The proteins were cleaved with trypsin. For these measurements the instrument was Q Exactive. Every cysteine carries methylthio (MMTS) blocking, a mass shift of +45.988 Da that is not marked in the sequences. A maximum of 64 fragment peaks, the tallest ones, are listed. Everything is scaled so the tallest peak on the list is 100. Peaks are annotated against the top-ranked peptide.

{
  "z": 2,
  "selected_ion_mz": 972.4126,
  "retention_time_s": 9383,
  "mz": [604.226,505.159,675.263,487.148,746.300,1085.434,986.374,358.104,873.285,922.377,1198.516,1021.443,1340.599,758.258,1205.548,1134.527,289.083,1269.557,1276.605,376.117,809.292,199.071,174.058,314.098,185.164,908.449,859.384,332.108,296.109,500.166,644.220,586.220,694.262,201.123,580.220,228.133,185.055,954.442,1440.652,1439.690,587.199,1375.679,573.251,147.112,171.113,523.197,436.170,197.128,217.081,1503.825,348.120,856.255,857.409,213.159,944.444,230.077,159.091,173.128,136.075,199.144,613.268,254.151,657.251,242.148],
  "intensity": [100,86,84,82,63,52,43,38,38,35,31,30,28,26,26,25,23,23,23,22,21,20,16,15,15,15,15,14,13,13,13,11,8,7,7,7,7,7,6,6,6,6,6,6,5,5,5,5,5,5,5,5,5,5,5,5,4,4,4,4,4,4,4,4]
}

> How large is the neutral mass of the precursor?
It is 1942.811 Da, since (m/z − 1.00728) × 2 gives that value.

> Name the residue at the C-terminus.
Lysine (K)

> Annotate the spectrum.
604.226,b5
505.159,b4
675.263,b6
487.148,b4-18
746.300,b7
1085.434,y10
986.374,y9
358.104,b3-18
873.285,y8
922.377,y9-64
1198.516,y11
1021.443,y10-64
1340.599,y13
758.258,y7
1134.527,y11-64
289.083,b2
1269.557,y12
1276.605,y13-64
376.117,b3
809.292,y8-64
199.071,internal SE-18
174.058,b1
314.098,internal DSE-18
185.164,internal LV-28
859.384,b8
332.108,internal DSE
296.109,y2
500.166,y4
644.220,y6
586.220,b5-18
694.262,y7-64
580.220,y6-64
587.199,y5
147.112,y1
171.113,internal VA
523.197,y5-64
436.170,y4-64
217.081,internal SE
348.120,a3
856.255,y8-17
213.159,internal LV
230.077,internal DN
657.251,b6-18
242.148,internal VAA

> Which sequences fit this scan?
(ac)-MDSEVAALVIDNGSGM(ox)CK, probability 99%

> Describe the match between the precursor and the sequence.
Error -2.0 ppm vs. calculated m/z 972.4145.

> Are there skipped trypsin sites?
None.